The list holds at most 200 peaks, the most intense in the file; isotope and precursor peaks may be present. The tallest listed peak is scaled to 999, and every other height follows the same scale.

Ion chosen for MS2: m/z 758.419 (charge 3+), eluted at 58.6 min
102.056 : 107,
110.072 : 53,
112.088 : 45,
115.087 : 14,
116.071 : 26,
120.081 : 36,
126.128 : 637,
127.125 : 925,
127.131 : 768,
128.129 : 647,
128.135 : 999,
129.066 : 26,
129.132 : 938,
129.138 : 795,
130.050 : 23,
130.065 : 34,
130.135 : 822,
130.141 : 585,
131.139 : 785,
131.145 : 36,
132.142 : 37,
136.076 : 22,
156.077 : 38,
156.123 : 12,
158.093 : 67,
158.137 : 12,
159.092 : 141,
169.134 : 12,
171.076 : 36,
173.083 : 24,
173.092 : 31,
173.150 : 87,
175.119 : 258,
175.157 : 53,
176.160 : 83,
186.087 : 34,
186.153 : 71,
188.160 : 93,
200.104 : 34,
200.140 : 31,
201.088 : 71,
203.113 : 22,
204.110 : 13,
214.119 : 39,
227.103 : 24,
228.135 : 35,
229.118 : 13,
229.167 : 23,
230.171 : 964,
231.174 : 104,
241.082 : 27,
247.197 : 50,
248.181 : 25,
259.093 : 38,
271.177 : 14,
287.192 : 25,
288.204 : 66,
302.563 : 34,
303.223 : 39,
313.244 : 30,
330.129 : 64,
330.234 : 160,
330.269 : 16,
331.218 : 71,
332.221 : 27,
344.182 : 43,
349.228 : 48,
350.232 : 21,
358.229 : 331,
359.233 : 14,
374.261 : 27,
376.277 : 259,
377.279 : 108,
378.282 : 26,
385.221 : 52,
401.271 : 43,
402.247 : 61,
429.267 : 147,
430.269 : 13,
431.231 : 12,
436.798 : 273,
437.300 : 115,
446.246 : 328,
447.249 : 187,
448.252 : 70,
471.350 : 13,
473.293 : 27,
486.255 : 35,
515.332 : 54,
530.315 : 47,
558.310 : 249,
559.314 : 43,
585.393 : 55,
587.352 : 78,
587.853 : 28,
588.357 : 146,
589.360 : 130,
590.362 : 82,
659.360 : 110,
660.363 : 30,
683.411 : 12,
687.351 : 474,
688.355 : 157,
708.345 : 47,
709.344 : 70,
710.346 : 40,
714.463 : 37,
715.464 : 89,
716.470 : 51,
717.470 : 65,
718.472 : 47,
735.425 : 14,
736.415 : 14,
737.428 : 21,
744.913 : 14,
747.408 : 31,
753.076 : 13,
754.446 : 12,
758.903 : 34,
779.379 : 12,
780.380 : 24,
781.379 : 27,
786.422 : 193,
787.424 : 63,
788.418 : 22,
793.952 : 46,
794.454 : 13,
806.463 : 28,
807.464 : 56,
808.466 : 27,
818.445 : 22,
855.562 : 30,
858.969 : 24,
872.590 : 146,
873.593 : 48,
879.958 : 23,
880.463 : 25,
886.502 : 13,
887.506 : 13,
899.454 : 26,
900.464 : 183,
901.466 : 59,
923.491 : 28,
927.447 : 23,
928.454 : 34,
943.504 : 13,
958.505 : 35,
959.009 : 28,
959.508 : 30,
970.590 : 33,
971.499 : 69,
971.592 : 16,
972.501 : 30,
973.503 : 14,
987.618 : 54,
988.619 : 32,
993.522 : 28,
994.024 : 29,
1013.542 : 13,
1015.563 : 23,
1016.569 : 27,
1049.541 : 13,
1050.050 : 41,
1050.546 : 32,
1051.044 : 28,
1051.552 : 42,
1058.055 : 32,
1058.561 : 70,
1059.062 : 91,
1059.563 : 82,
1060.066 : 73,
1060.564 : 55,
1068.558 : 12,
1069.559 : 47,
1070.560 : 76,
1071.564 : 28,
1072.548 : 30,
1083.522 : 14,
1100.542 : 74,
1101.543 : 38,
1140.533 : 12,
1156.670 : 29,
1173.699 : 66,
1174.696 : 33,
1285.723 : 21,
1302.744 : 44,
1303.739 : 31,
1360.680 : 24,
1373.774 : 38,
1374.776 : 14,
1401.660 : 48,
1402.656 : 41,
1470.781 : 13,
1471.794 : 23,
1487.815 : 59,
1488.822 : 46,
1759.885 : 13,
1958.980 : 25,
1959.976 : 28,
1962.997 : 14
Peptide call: (tmt)-QAEEVNAEWDK(tmt)LNLR 99%
Mods: a TMT 6/10/11-plex tag on the N-terminus and a TMT 6/10/11-plex tag on K11
Theoretical neutral mass: 2272.2217 Da
Cleavages seen: 14 of 14
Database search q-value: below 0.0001
Source protein: Dystrophin (Dmd, P11531)
Organism: Mus musculus
Order taken from the database: none
Matched peaks: 175.12 -> y1 | 288.20 -> y2 | 402.25 -> y3 | 515.33 -> y4 | 872.59 -> y5 | 436.80 -> y5 2+ | 987.62 -> y6 | 1173.70 -> y7 | 587.35 -> y7 2+ | 1302.74 -> y8 | 1373.77 -> y9 | 1487.82 -> y10 | 793.95 -> y11 2+ | 958.51 -> y14 2+ | 358.23 -> b1 | 429.27 -> b2 | 558.31 -> b3 | 687.35 -> b4 | 786.42 -> b5 | 900.46 -> b6 | 971.50 -> b7 | 1100.54 -> b8 | 1401.66 -> b10 | 879.96 -> b11 2+ | 993.52 -> b13 2+ | 158.09 -> y1-NH3 | 271.18 -> y2-NH3 | 385.22 -> y3-NH3 | 855.56 -> y5-NH3 | 970.59 -> y6-NH3 | 1156.67 -> y7-NH3 | 1285.72 -> y8-NH3 | 1470.78 -> y10-NH3 | 1083.52 -> b8-NH3 | 330.23 -> a1 | 401.27 -> a2 | 530.32 -> a3 | 659.36 -> a4 | 943.50 -> a7 | 1072.55 -> a8 | 173.09 -> int. AE-CO | 186.09 -> int. NA | 200.14 -> int. LN-CO | 201.09 -> int. AE | 214.12 -> int. VN | 228.14 -> int. LN | 229.12 -> int. EV | 241.08 -> int. EE-H2O | 259.09 -> int. EE | 330.13 -> int. AEE | 471.35 -> int. K(tmt)L | 473.29 -> int. DK(tmt) | 585.39 -> int. K(tmt)LN | 788.42 -> int. EWDK(tmt) | 102.06 -> imm. E | 112.09 -> imm. R-NH3 | 159.09 -> imm. W | 230.17 -> whole tag | 126.13 -> reporter | 127.13 -> reporter | 127.13 -> reporter | 128.13 -> reporter | 128.14 -> reporter | 129.13 -> reporter | 129.14 -> reporter | 130.14 -> reporter | 130.14 -> reporter | 131.14 -> reporter | 131.15 -> reporter | 132.14 -> reporter isotope | 231.17 -> whole tag isotope | 359.23 -> b1 isotope | 430.27 -> b2 isotope | 437.30 -> y5 2+ isotope | 559.31 -> b3 isotope | 587.85 -> y7 2+ isotope | 660.36 -> a4 isotope | 688.36 -> b4 isotope | 787.42 -> b5 isotope | 794.45 -> y11 2+ isotope | 873.59 -> y5 isotope | 880.46 -> b11 2+ isotope | 901.47 -> b6 isotope | 959.01 -> y14 2+ isotope | 959.51 -> y14 2+ 2nd isotope | 971.59 -> y6-NH3 isotope | 972.50 -> b7 isotope | 973.50 -> b7 2nd isotope | 988.62 -> y6 isotope | 994.02 -> b13 2+ isotope | 1101.54 -> b8 isotope | 1174.70 -> y7 isotope | 1303.74 -> y8 isotope | 1374.78 -> y9 isotope | 1402.66 -> b10 isotope | 1471.79 -> y10-NH3 isotope | 1488.82 -> y10 isotope

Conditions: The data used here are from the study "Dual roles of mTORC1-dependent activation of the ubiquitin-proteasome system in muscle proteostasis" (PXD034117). The sample was taken from Mus musculus. Conditions of this sample: material: skeletal muscle. The digesting enzyme was trypsin. Run on Q Exactive HF.